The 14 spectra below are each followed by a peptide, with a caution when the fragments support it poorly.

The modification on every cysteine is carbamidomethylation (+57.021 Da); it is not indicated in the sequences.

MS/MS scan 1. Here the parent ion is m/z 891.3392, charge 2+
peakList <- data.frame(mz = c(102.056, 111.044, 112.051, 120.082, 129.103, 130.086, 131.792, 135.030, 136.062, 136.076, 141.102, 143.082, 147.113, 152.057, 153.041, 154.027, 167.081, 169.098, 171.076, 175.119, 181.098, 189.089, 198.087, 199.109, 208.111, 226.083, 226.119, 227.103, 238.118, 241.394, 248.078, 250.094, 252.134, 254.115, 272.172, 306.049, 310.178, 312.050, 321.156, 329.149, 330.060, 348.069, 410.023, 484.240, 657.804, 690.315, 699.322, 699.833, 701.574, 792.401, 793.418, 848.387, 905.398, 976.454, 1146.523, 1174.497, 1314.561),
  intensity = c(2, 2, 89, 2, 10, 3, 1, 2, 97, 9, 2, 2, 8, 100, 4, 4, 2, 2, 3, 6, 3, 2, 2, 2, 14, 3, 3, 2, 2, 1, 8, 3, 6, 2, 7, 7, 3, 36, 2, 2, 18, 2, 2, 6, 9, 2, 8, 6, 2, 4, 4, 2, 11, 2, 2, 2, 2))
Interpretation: TST[Phospho]PAST[Phospho]AGGGSYSSYK [0.40]; or TST[Phospho]PAS[Phospho]TAGGGSYSSYK [0.40]
Positional isomers that this scan does not fully resolve.
Marked peaks (top candidate): y(9) at 905.398, y(1)-18 at 129.103, imm(Y) at 136.076, y(14)-98^2 at 657.804, y(1) at 147.113, y(4) at 484.240, b(2)-18 at 171.076, y(1)-17 at 130.086, y(2) at 310.178, y(12)-98 at 1146.523, y(8) at 848.387, y(10) at 976.454, b(2) at 189.089

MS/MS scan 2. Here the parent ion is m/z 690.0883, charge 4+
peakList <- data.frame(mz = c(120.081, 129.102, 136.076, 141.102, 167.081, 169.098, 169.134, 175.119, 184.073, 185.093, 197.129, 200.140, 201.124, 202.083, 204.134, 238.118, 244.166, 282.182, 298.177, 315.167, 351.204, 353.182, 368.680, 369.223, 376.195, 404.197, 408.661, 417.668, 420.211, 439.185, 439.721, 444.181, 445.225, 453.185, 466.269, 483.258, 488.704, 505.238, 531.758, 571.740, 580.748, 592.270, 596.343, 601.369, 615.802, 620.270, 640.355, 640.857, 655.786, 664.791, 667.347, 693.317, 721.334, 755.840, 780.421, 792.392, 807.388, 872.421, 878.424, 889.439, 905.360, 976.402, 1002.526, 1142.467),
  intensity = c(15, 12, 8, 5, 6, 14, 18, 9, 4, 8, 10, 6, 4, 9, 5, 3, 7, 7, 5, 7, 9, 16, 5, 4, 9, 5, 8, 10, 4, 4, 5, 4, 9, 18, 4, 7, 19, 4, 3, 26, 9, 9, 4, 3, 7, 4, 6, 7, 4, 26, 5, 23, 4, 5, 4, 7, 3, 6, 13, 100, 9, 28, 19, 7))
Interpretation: RGS[Phospho]HATSGAAPSPAISNILPVTSESNR [0.55]; or RGSHATS[Phospho]GAAPSPAISNILPVTSESNR [0.25]; or RGSHAT[Phospho]SGAAPSPAISNILPVTSESNR [0.20]
Positional isomers that this scan does not fully resolve.
Protein's organism: Neurospora crassa
Marked peaks (top candidate): y(8) at 889.439, b(10) at 976.402, b(12)-18^2 at 571.740, b(14)^2 at 664.791, y(6) at 693.317, y(9) at 1002.526, b(10)^2 at 488.704, b(9)^2 at 453.185, internal-PV-28 at 169.134, internal-APSP at 353.182, internal-AP at 169.098, b(8)^2 at 417.668, internal-PV at 197.129, y(5) at 592.270, y(1) at 175.119, y(8)^2 at 445.225, b(9) at 905.360, y(3) at 376.195, b(12)^2 at 580.748, internal-SN at 202.083, internal-PS at 185.093, b(8)-18^2 at 408.661, internal-ISN at 315.167, b(12)-18 at 1142.467, internal-PAISN at 483.258, internal-PAI at 282.182, y(7) at 792.392, b(14)-98^2 at 615.802, y(8)-17 at 872.421, internal-PS-18 at 167.081, internal-AP-28 at 141.102, b(9)-98^2 at 404.197, b(16)-18^2 at 755.840, b(10)-98^2 at 439.721, b(8)-98^2 at 368.680, internal-PVT at 298.177, internal-PSPAI at 466.269, internal-IS at 201.124, internal-PAISNI at 596.343, b(15)^2 at 721.334, y(4) at 505.238, internal-SN-18 at 184.073, b(13)-18^2 at 620.270, b(4)-98 at 420.211, b(14)-18^2 at 655.786, b(9)-18^2 at 444.181, b(9)-98 at 807.388, b(12)-98^2 at 531.758

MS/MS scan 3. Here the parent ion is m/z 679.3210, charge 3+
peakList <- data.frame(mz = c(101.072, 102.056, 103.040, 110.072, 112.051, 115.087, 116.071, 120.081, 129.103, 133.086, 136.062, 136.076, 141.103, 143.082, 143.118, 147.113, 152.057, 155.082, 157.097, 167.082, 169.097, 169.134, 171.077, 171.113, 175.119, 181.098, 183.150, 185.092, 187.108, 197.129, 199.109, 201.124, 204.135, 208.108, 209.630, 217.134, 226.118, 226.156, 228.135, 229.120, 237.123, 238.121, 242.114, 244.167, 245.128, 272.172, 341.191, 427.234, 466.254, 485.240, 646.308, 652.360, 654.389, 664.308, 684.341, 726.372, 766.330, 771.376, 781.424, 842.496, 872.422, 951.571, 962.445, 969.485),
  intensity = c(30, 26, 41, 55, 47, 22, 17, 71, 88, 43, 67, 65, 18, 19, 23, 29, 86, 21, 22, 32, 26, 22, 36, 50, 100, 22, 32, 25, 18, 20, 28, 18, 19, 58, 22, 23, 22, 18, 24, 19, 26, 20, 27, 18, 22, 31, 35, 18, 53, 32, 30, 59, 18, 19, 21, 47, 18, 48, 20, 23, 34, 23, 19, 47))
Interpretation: FPIS[Phospho]PSGITSPTSSQQHGK [0.80]; or FPISPSGITS[Phospho]PTSSQQHGK [0.10]
Positional isomers that this scan does not fully resolve.
Protein's organism: Neurospora crassa
Marked peaks (top candidate): y(1)-18 at 129.103, imm(F) at 120.081, imm(H) at 110.072, y(7) at 771.376, y(9) at 969.485, y(3) at 341.191, y(8) at 872.422, y(9)^2 at 485.240, imm(Q) at 101.072, y(1) at 147.113, internal-PSG at 242.114, a(2) at 217.134, b(2) at 245.128, y(6) at 684.341, b(8)-98 at 781.424, b(9)-18 at 962.445, y(2) at 204.135, b(4)-98 at 427.234, b(7) at 766.330, y(2)-17 at 187.108

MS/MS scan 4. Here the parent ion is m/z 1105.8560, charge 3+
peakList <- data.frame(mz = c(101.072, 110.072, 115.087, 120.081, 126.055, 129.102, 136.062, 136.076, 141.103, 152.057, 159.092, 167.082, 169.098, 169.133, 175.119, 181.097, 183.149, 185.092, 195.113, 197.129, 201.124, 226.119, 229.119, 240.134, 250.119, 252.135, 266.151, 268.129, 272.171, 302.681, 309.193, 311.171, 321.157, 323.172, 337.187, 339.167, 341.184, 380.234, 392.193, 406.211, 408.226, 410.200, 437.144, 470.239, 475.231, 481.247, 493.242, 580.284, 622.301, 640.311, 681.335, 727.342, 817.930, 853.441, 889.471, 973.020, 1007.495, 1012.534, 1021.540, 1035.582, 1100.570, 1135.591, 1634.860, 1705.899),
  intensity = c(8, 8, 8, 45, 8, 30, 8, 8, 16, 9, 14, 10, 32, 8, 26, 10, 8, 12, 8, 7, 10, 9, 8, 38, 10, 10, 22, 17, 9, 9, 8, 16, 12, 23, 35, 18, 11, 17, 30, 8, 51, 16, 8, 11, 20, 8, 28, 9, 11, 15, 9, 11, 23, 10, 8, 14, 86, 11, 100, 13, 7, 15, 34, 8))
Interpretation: ST[Phospho]PAATFSWSSAPPAAAPSTTLKPQTTGSNFR [0.55]; or S[Phospho]TPAATFSWSSAPPAAAPSTTLKPQTTGSNFR [0.30]
Positional isomers that this scan does not fully resolve.
Protein's organism: Neurospora crassa
Marked peaks (top candidate): y(20)^2 at 1021.540, y(9) at 1007.495, internal-PPAAA at 408.226, imm(F) at 120.081, internal-PAA at 240.134, internal-APPA at 337.187, y(15) at 1634.860, internal-PA at 169.098, y(1) at 175.119, y(15)^2 at 817.930, internal-APP at 266.151, b(4)-98 at 339.167, b(3)-98 at 268.129, b(5)-98 at 410.200, internal-PAAA at 311.171, internal-PA-28 at 141.103, y(10) at 1135.591, imm(W) at 159.092, y(19)^2 at 973.020, internal-PS at 185.092, y(20)-18^2 at 1012.534, internal-PAAT at 341.184, internal-PS-18 at 167.082, y(16)^2 at 853.441, y(5) at 580.284, internal-PQ at 226.119, y(6) at 681.335, imm(Q) at 101.072, y(16) at 1705.899, internal-PP at 195.113, b(4) at 437.144, y(22)^2 at 1100.570

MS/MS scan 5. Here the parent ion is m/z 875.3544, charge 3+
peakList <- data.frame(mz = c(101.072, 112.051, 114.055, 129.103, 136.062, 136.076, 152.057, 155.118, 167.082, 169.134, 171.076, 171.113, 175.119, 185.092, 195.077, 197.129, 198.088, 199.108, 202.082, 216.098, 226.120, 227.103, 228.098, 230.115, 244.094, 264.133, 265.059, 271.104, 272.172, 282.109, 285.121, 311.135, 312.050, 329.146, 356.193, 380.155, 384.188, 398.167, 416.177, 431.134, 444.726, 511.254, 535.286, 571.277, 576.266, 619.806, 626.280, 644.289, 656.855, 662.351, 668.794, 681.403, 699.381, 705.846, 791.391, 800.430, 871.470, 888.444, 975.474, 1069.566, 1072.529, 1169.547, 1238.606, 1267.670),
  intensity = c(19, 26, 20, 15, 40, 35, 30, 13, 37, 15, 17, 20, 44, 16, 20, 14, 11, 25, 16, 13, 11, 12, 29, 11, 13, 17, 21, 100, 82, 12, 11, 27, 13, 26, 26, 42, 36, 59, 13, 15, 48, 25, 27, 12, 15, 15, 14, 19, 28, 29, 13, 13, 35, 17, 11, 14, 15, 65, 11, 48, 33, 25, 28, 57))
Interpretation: [Acetyl]-ANTSLDMASSTS[Phospho]PS[Phospho]PSPESTTTPR [0.55]; or [Acetyl]-ANTSLDMAS[Phospho]STSPS[Phospho]PSPESTTTPR [0.20]; or [Acetyl]-ANTSLDMASS[Phospho]TSPS[Phospho]PSPESTTTPR [0.15]; or [Acetyl]-ANTSLDMASST[Phospho]SPS[Phospho]PSPESTTTPR [0.05]
Positional isomers that this scan does not fully resolve.
Protein's organism: Neurospora crassa
Marked peaks (top candidate): y(2) at 272.172, y(8) at 888.444, b(4)-18 at 398.167, y(8)^2 at 444.726, y(1) at 175.119, y(10) at 1072.529, b(2) at 228.098, y(6) at 662.351, y(12)-98 at 1238.606, b(3)-18 at 311.135, y(3)-17 at 356.193, b(3) at 329.146, b(5)-18 at 511.254, b(1) at 114.055, b(6) at 644.289, y(12)-98^2 at 619.806, b(6)-18 at 626.280, y(12)^2 at 668.794, b(4) at 416.177, y(11)-98^2 at 571.277, y(9) at 975.474, y(7) at 791.391

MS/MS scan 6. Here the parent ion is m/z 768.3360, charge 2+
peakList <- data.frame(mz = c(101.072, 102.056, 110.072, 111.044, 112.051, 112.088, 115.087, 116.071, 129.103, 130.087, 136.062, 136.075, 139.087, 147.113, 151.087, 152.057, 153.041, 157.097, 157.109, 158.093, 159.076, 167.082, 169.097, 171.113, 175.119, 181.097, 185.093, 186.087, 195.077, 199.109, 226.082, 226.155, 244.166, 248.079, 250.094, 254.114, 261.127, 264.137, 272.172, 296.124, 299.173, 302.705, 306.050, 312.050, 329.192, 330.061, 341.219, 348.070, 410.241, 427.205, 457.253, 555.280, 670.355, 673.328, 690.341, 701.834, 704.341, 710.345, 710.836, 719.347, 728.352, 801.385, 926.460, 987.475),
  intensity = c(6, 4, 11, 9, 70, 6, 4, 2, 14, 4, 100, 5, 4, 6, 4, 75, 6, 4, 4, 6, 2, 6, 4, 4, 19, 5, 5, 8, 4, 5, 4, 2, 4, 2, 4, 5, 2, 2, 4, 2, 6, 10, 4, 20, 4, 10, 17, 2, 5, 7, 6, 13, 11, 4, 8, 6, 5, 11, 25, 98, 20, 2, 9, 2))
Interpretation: RSNS[Phospho]SSGYQSGLGR [0.25]; or RSNSSSGYQS[Phospho]GLGR [0.10]; or RSNSSS[Phospho]GYQSGLGR [0.10]; or RS[Phospho]NSSSGYQSGLGR [0.10]
Positional isomers that this scan does not fully resolve.
Marked peaks (top candidate): precursor-98^2 at 719.347, y(1) at 175.119, b(4)-98 at 427.205, y(1)-17 at 158.093, imm(Q) at 101.072, imm(R-17) at 112.088, imm(Y) at 136.075, y(1)-18 at 157.109

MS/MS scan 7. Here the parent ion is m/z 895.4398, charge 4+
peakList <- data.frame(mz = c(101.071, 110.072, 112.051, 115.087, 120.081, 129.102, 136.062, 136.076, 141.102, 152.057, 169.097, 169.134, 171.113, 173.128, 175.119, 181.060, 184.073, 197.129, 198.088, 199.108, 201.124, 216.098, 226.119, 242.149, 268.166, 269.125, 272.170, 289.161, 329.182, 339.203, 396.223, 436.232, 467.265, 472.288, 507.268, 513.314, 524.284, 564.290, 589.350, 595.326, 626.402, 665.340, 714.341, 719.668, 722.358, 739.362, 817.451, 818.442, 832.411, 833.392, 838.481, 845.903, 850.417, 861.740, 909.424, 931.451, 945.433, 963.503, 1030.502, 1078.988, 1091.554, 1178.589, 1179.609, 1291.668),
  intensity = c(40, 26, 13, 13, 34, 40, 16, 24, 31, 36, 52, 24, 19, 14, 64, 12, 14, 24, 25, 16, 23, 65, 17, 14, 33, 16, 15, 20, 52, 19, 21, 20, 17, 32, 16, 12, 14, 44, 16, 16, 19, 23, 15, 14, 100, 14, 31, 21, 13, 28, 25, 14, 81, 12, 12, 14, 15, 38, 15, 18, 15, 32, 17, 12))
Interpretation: APVAGAGASGASDGT[Phospho]PRLSGGAAQSLLSQLQGTGAFNR [0.40]; or APVAGAGASGAS[Phospho]DGTPRLSGGAAQSLLSQLQGTGAFNR [0.20]; or APVAGAGASGASDGTPRLS[Phospho]GGAAQSLLSQLQGTGAFNR [0.15]; or APVAGAGAS[Phospho]GASDGTPRLSGGAAQSLLSQLQGTGAFNR [0.10]
Positional isomers that this scan does not fully resolve.
Protein's organism: Neurospora crassa
Marked peaks (top candidate): y(7) at 722.358, y(8) at 850.417, internal-QS at 216.098, y(1) at 175.119, internal-QSL at 329.182, b(2) at 169.097, y(5) at 564.290, imm(Q) at 101.071, y(9) at 963.503, imm(F) at 120.081, b(3) at 268.166, y(11) at 1178.589, a(2) at 141.102, y(8)-17 at 833.392, internal-QS-18 at 198.088, internal-PV at 197.129, internal-PV-28 at 169.134, y(6) at 665.340, internal-LS at 201.124, b(5) at 396.223, y(2) at 289.161, y(3) at 436.232, internal-VA at 171.113, b(4) at 339.203, b(25)-18^2 at 1078.988, b(6) at 467.265, b(8) at 595.326, y(4) at 507.268, y(10) at 1091.554, b(23)-98^2 at 931.451, b(10) at 739.362, internal-LS-28 at 173.128, b(7) at 524.284, internal-QL at 242.149, y(8)-18 at 832.411, y(12) at 1291.668, b(21)^2 at 909.424

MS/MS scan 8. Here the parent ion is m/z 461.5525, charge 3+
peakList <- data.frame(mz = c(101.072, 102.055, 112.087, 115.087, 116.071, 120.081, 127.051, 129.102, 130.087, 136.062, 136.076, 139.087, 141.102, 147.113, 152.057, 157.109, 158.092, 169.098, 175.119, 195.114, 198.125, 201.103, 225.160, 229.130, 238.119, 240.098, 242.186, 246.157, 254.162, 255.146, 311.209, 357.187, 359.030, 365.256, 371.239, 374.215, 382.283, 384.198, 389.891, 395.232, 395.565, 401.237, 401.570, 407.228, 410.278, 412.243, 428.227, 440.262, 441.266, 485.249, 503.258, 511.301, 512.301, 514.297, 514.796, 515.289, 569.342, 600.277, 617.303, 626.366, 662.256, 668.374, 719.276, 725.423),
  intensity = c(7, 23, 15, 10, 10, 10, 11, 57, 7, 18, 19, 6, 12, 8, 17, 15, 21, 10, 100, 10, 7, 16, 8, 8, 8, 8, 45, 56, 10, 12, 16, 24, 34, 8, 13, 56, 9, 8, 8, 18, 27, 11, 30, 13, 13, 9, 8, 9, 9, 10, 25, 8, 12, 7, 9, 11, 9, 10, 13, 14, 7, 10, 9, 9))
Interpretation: KLS[Phospho]VSGNNEQAR [0.65]; or KLSVS[Phospho]GNNEQAR [0.35]
Positional isomers that this scan does not fully resolve.
Protein's organism: Neurospora crassa
Marked peaks (top candidate): y(1) at 175.119, y(2) at 246.157, y(3) at 374.215, b(2) at 242.186, y(4) at 503.258, y(3)-17 at 357.187, imm(E) at 102.055, y(1)-17 at 158.092, b(3)-98 at 311.209, y(1)-18 at 157.109, imm(R-17) at 112.087, b(4)-98 at 410.278, y(5) at 617.303, y(4)-18 at 485.249, y(5)-17 at 600.277, b(7)-98 at 668.374, y(2)-17 at 229.130, b(2)-17 at 225.160, imm(Q) at 101.072

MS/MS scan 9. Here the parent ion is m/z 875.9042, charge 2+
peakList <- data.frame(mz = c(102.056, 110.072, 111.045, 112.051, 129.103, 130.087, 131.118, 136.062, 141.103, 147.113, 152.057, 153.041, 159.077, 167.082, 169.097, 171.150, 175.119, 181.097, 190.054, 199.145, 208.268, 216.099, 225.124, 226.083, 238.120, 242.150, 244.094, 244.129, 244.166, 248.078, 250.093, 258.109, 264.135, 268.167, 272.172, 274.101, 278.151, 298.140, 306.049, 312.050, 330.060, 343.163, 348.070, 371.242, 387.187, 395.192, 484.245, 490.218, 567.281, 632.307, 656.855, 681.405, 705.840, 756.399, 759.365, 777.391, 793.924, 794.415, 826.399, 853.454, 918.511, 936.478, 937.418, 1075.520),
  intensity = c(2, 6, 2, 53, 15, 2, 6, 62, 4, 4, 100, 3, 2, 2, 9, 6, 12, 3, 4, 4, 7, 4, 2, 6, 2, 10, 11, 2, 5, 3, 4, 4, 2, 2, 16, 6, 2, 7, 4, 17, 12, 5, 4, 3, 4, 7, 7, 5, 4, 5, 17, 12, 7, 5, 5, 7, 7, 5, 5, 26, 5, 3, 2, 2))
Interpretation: LQESTSAT[Phospho]PPSSNPVR [0.70]; or LQESTS[Phospho]ATPPSSNPVR [0.05]; or LQES[Phospho]TSATPPSSNPVR [0.05]; or LQEST[Phospho]SATPPSSNPVR [0.05]
Positional isomers that this scan does not fully resolve.
Protein's organism: Neurospora crassa
Marked peaks (top candidate): y(8) at 853.454, y(1) at 175.119, b(2) at 242.150, y(7) at 756.399, y(3) at 371.242, imm(E) at 102.056, b(2)-17 at 225.124

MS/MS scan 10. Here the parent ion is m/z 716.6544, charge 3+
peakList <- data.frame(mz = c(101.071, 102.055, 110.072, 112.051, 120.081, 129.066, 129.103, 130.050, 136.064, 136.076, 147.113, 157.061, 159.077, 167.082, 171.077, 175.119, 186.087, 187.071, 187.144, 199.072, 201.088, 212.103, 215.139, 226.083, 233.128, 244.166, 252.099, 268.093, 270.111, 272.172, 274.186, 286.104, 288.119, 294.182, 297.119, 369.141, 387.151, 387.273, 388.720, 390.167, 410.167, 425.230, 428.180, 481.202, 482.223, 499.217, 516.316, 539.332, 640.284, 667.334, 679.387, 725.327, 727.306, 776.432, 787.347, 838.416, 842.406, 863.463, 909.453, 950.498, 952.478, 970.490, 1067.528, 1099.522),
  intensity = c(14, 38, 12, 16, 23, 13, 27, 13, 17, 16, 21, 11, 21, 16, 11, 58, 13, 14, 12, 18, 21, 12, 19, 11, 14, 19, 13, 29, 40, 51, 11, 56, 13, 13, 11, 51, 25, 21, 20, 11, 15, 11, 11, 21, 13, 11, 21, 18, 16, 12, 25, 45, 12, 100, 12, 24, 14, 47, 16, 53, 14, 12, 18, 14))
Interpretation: SS[Phospho]ETLSAEANQSSPYELVR [0.40]; or S[Phospho]SETLSAEANQSSPYELVR [0.35]; or SSETLS[Phospho]AEANQSSPYELVR [0.15]; or SSET[Phospho]LSAEANQSSPYELVR [0.05]
Positional isomers that this scan does not fully resolve.
Protein's organism: Neurospora crassa
Marked peaks (top candidate): y(6) at 776.432, y(1) at 175.119, b(3)-98 at 286.104, y(8) at 950.498, y(7) at 863.463, internal-SAE-18 at 270.111, imm(E) at 102.055, b(4)-98 at 387.151, y(4) at 516.316, y(3) at 387.273, y(6)^2 at 388.720, imm(Y) at 136.076, imm(Q) at 101.071, internal-SAE at 288.119, b(8)-98 at 787.347, internal-PYE at 390.167, b(2)-98 at 157.061, y(2) at 274.186

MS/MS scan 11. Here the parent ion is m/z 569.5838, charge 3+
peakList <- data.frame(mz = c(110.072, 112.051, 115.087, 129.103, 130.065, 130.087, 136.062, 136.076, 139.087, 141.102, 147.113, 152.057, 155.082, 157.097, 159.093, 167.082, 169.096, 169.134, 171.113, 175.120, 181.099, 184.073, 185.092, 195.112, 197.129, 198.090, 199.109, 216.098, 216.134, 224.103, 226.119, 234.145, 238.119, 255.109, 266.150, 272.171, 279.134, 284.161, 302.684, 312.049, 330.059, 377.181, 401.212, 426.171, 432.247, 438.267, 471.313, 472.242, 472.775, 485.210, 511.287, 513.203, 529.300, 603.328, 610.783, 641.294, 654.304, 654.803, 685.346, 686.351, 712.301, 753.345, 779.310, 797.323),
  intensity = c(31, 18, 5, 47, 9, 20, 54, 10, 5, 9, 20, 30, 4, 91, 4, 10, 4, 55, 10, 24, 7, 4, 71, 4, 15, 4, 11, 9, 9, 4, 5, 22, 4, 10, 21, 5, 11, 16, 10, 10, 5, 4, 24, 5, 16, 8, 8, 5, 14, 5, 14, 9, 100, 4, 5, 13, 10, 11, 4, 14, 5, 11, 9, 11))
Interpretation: SPVSSSGGHNTS[Phospho]PPTSK [0.45]; or SPVSSSGGHNT[Phospho]SPPTSK [0.15]; or SPVSSS[Phospho]GGHNTSPPTSK [0.10]; or SPVSS[Phospho]SGGHNTSPPTSK [0.05]
Positional isomers that this scan does not fully resolve.
Protein's organism: Neurospora crassa
Marked peaks (top candidate): y(5) at 529.300, a(2) at 157.097, b(2) at 185.092, internal-PV-28 at 169.134, y(1)-18 at 129.103, imm(H) at 110.072, y(2) at 234.145, b(3)-18 at 266.150, y(1) at 147.113, y(1)-17 at 130.087, y(4) at 432.247, b(3) at 284.161, internal-PV at 197.129, y(5)-18 at 511.287, b(8)-18 at 641.294, internal-PT at 199.109, internal-PT-28 at 171.113, b(2)-18 at 167.082, internal-NT at 216.098, y(2)-18 at 216.134, internal-PT-18 at 181.099, y(14)^2 at 712.301, internal-PP at 195.112, y(3)-18^2 at 159.093

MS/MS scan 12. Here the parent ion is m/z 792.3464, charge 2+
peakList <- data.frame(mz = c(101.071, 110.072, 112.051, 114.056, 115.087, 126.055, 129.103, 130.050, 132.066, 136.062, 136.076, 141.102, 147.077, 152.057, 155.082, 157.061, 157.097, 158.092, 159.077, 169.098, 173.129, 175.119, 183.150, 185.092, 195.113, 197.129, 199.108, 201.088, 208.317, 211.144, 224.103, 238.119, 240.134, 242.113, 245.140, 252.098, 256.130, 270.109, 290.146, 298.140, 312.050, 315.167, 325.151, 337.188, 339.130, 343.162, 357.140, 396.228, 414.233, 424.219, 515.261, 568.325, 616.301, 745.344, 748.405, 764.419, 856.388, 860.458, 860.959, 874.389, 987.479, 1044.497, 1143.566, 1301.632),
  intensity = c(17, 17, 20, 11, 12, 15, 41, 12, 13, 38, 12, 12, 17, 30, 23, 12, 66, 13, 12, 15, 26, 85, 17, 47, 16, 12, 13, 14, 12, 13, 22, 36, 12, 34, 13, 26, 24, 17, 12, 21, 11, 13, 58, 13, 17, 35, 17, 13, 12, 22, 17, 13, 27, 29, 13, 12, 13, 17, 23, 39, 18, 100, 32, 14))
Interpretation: SPGTVGLEETGS[Phospho]VDR [0.70]; or SPGTVGLEET[Phospho]GSVDR [0.15]
Positional isomers that this scan does not fully resolve.
Protein's organism: Neurospora crassa
Marked peaks (top candidate): y(10)-98 at 1044.497, y(1) at 175.119, a(2) at 157.097, b(4)-18 at 325.151, b(2) at 185.092, y(8)-98 at 874.389, internal-PGT-18 at 238.119, b(4) at 343.162, b(3) at 242.113, y(11)-98 at 1143.566, y(7)-98 at 745.344, y(6)-98 at 616.301, internal-PGT at 256.130, internal-PG at 155.082, b(3)-18 at 224.103, b(5)-18 at 424.219, y(9)-98 at 987.479, y(5)-98 at 515.261, y(13)-98 at 1301.632, a(4) at 315.167, y(1)-17 at 158.092, y(2) at 290.146, internal-GT at 159.077

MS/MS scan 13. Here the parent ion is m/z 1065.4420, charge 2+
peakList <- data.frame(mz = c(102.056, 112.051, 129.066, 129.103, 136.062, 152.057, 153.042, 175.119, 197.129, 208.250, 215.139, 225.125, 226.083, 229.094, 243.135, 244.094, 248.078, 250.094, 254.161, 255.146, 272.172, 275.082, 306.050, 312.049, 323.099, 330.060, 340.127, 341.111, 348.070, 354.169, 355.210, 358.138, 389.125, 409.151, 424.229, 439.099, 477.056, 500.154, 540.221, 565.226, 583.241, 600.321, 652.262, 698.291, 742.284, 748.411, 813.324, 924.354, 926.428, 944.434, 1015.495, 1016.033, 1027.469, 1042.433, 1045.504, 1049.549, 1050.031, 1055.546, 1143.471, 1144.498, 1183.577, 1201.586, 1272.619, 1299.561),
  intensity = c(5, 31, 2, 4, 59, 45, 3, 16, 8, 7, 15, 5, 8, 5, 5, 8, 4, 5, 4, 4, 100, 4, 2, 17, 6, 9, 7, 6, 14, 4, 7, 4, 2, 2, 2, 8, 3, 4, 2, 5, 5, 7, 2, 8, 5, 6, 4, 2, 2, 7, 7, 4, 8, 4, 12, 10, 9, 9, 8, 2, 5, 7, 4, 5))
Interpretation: EIENNCAGVTTQDGTST[Phospho]PR [0.95]
Chemical formula: C80H133N26O38PS | Bond coverage: 9 of 18 | Protein's organism: Neurospora crassa
Marked peaks: y(2) at 272.172, y(1) at 175.119, a(2) at 215.139, y(10)-98 at 1045.504, y(6) at 698.291, y(10) at 1143.471, internal-EN-18 at 226.083, internal-EN at 244.094, y(3)-98 at 355.210, y(12)-98 at 1201.586, internal-ENN-18 at 340.127, b(2)-18 at 225.125, b(2) at 243.135, y(12) at 1299.561, a(1) at 102.056, b(5)-17 at 583.241, internal-NN at 229.094, b(6)-18 at 742.284, internal-NC at 275.082, y(7) at 813.324, y(2)-17 at 255.146, y(9) at 1042.433, b(3)-18 at 354.169, y(2)-18 at 254.161, y(13)-98 at 1272.619, internal-ENN at 358.138, y(4) at 540.221, internal-AG at 129.066, y(8)-17 at 924.354, internal-NNC at 389.125

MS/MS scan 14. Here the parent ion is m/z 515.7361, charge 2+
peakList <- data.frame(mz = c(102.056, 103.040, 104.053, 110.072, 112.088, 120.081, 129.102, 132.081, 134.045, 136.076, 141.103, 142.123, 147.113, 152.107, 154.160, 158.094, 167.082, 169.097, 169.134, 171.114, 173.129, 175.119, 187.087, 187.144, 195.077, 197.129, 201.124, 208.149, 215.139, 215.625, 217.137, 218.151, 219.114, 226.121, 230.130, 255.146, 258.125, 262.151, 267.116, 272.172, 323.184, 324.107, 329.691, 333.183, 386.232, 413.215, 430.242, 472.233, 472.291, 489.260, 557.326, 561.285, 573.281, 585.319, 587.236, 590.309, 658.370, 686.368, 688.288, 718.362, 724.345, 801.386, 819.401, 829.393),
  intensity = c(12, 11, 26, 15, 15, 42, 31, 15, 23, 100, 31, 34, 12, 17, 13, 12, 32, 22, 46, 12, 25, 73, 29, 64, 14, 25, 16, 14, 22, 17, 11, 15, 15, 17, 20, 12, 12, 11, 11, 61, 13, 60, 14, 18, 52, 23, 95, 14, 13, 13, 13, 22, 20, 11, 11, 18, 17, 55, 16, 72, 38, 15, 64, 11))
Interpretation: TTRAS[Phospho]TASR [0.55]; or TTRAST[Phospho]ASR [0.20]; or TT[Phospho]RASTASR [0.10]; or T[Phospho]TRASTASR [0.05]
Positional isomers that this scan does not fully resolve.
Protein's organism: Neurospora crassa
Marked peaks (top candidate): b(4) at 430.242, y(1) at 175.119, b(4)-17 at 413.215, y(3) at 333.183, b(4)^2 at 215.625, imm(R-17) at 112.088, y(1)-17 at 158.094, y(2) at 262.151

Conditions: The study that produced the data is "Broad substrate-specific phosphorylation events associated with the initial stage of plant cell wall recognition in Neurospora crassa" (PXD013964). Sample: Neurospora crassa. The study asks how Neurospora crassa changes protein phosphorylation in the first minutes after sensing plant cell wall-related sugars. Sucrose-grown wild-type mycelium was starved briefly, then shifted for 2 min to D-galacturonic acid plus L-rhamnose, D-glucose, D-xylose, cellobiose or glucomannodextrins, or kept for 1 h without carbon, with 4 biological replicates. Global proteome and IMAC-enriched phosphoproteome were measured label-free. Protease: trypsin. Source instrument: Q Exactive.